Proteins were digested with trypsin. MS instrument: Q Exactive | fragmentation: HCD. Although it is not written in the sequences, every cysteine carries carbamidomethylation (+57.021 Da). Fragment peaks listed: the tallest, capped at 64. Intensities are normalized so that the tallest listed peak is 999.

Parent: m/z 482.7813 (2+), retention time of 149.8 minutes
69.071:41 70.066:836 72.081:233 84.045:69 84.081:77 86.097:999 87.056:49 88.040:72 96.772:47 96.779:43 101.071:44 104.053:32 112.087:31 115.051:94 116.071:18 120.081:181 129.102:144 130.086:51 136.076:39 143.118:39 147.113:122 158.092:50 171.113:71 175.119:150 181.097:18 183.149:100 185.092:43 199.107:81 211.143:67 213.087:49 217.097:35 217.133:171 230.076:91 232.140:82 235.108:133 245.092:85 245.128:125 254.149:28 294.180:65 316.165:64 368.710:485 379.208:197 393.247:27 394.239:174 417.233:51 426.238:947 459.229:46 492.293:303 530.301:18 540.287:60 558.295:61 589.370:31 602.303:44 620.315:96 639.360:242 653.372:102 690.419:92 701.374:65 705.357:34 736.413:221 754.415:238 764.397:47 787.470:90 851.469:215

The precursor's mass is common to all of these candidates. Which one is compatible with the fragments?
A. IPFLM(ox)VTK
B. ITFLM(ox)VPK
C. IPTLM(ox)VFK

IPTLM(ox)VFK, option C. Ion matches (b and y): 5 for A, 3 for B and 9 for C.

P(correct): 0.99
Peak labels: 70.066 imm. P, 72.081 imm. V, 84.081 imm. K-NH3, 86.097 imm. L/I, 104.053 imm. M, 120.081 imm. F, 129.102 y1-H2O+, 130.086 y1-NH3+, 147.113 y1+, 171.113 PT-CO internal, 181.097 PT-H2O internal, 183.149 a2+, 199.107 PT internal, 211.143 b2+, 294.180 y2+, 368.710 y6-H2O++, 393.247 y3+, 394.239 y7-CH4SO++, 417.233 y7-H2O++, 426.238 y7++, 459.229 PTLM(ox) internal, 540.287 y4+, 558.295 PTLM(ox)V internal, 589.370 y5-CH4SO+, 653.372 y5+, 690.419 y6-CH4SO+, 754.415 y6+, 787.470 y7-CH4SO+, 851.469 y7+